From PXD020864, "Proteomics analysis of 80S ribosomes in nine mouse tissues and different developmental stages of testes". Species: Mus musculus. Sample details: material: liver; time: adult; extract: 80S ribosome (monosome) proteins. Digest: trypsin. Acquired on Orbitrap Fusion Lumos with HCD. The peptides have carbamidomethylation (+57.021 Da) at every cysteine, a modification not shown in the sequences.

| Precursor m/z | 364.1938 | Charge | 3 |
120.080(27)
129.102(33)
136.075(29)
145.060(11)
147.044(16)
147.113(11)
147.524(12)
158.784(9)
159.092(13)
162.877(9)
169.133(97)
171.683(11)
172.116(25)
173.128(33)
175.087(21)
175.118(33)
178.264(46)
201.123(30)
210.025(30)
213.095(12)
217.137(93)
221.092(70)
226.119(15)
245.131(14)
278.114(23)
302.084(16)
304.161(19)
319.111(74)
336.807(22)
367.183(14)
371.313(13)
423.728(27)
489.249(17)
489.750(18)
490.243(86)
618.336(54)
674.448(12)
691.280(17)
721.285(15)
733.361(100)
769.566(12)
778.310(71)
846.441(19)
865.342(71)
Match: LMLDKWER (99%)
Modifications: none
Theoretical neutral mass: 1089.5641 Da
Backbone bonds with an ion: 7 of 7
Measured neutral mass: 1089.560 Da
Stretches of unproven order: none
Peak labels: immonium W (159.09) | y1 (175.12) | a2 (217.14) | b2 (245.13) | y2 (304.16) | y5(2+) (367.18) | y6(2+) (423.73) | y7(2+) (489.25) | y7(2+) M+1 (489.75) | y3 (490.24) | y4 (618.34) | y5 (733.36) | y6 (846.44)